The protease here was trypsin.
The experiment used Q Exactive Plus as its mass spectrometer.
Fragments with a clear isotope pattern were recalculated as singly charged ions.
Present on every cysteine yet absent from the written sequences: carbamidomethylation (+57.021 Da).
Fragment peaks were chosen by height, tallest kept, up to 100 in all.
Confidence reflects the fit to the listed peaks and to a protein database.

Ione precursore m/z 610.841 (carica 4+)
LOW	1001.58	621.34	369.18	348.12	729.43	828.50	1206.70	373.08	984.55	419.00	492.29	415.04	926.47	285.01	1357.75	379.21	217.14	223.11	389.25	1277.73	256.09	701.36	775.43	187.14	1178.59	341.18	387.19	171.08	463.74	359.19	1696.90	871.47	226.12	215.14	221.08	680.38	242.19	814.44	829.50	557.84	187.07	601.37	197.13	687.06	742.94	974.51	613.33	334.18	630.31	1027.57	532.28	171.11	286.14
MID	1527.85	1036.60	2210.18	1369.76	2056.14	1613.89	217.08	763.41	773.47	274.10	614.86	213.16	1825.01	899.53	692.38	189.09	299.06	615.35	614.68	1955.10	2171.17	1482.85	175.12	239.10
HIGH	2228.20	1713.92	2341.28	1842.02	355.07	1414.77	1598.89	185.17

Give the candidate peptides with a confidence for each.
VLGDTIKDALGENILDRVETIR (confidence 0.99)

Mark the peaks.
y1 = 175.12, y3 = 389.25, y6 = 773.47, y8 = 1001.58, y9++ = 557.84, y10++ = 614.86, y11 = 1357.75, y12 = 1414.77, y13 = 1527.85, y14 = 1598.89, y15 = 1713.92, y16 = 1842.02, y16+++ = 614.68, y17 = 1955.10, y18 = 2056.14, y19 = 2171.17, y20 = 2228.20, y21 = 2341.28, b2 = 213.16, y7-NH3 = 871.47, y8-NH3 = 984.55, y15-NH3 = 1696.90, y20-H2O = 2210.18, a2 = 185.17, a3 = 242.19, LG internal = 171.11, DA internal = 187.07, TI-CO internal = 187.14, DT-CO internal = 189.09, TI-H2O internal = 197.13, TI internal = 215.14, DT internal = 217.08, GDT-H2O internal = 256.09, GDT internal = 274.10, LGD internal = 286.14, LGDT internal = 387.19

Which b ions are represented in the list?
b2.

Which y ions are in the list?
y1, y3, y6, y8, y9, y10, y11, y12, y13, y14, y15, y16, y17, y18, y19, y20 and y21.

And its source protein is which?
Phosphoenolpyruvate carboxylase (ppc, A0AAW6NL08), residues 18 to 39.